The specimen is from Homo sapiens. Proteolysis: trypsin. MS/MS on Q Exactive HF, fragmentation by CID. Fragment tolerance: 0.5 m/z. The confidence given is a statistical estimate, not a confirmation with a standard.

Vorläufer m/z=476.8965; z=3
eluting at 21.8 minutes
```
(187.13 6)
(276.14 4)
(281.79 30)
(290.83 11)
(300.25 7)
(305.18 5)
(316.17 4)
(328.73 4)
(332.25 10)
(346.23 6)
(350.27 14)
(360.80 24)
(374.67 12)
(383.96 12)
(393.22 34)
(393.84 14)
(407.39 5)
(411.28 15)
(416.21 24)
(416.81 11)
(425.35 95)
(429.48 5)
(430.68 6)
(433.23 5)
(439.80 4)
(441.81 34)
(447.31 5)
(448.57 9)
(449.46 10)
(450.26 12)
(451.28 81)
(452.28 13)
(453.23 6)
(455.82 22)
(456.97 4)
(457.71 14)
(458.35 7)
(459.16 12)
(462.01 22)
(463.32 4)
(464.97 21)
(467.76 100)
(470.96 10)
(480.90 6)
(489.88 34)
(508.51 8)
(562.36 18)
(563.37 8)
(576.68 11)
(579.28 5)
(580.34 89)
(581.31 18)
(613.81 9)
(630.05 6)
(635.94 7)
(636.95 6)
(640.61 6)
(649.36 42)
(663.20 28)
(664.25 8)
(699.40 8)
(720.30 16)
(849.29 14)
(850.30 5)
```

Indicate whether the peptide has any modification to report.
Yes, list oxidation on M6 and a TMTpro tag on K10.

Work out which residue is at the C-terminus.
Lysine [K].

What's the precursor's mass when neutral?
1427.668 Da = 3 × (m/z − 1.00728).

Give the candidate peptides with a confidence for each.
GHGTYM(+15.99)GEEK(+304.21) [0.90]

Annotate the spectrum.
{"y1": 451.28, "y2": 580.34, "y2(2+)": 290.83, "y5(2+)": 457.71, "b6": 663.20, "b6(2+)": 332.25, "b7": 720.30, "b7(2+)": 360.80, "b8": 849.29, "b8(2+)": 425.35, "b9(2+)": 489.88, "y2-H2O": 562.36, "b8-H2O(2+)": 416.21, "precursor-H2O(3+)": 470.96, "y1 iso1": 452.28, "y2-H2O iso1": 563.37, "y2 iso1": 581.31, "b6 iso1": 664.25, "b8 iso1": 850.30}